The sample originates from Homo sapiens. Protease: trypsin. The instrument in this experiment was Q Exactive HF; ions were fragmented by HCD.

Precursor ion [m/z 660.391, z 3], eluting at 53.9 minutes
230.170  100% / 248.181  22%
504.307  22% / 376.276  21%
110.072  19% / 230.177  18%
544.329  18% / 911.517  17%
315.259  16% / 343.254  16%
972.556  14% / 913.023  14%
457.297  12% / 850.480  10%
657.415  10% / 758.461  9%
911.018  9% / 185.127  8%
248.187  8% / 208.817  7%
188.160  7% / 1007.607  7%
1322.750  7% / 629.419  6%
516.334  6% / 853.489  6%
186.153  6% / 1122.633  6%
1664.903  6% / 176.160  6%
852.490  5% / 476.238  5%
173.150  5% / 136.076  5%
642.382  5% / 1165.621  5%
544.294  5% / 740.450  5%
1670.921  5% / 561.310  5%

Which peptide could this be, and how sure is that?
[+229.1629]-INSITVDNC[+57.0215]K[+229.1629]K[+229.1629], 0.99

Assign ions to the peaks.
{"cleaved tag": 230.17, "a1": 315.26, "b1": 343.25, "y1": 376.28, "b2": 457.30, "y4^2": 504.31, "a3": 516.33, "b3": 544.33, "a4": 629.42, "b4": 657.42, "b5-18": 740.45, "b5": 758.46, "b7": 972.56, "y4": 1007.61, "y5": 1122.63, "y7": 1322.75}